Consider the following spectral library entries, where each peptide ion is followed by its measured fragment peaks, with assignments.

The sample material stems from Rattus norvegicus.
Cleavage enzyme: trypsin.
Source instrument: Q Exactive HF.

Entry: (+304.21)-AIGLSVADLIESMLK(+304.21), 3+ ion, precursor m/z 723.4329
159.113 3 internal-SV-28; 171.113 1 internal-IG; 187.108 4 internal-SV; 191.085 1;
199.071 2; 199.181 2 internal-LI-28; 201.123 1 internal-LS; 215.139 1 internal-IE-28;
227.175 2 internal-LI; 229.118 2 internal-DL; 230.170 4; 232.177 1;
233.180 2; 240.134 2 internal-GLS-18; 243.134 4 internal-IE; 258.145 2 internal-GLS;
286.140 10 internal-VAD; 300.155 3 internal-ADL; 305.214 3 whole tag; 312.155 4 internal-IES-18;
330.111 1; 330.165 1 internal-IES; 364.235 1; 373.171 13 internal-SVAD;
376.251 8 b1; 388.288 2; 400.272 2; 409.277 1;
413.768 3; 450.316 3; 451.320 59 y1; 458.292 2;
486.257 2; 488.333 1; 489.335 12 b2; 543.277 2;
546.357 12 b3; 563.400 3; 564.404 61 y2; 631.445 2 a4;
656.359 3; 658.437 2; 659.441 39 b4; 695.444 17 y3;
727.460 3; 728.462 66 b5-18; 745.471 2; 746.473 57 b5;
764.466 2 y4-18; 781.471 1; 782.476 29 y4; 827.531 62 b6-18;
845.541 31 b6; 893.508 7 y5-18; 910.517 1; 911.518 27 y5;
916.578 32 b7; 1013.594 8 b8-18; 1024.603 9 y6; 1031.605 100 b8;
1116.694 1 a9; 1144.689 34 b9; 1257.771 4 b10; 1455.837 1 b12-18
How sure: 99%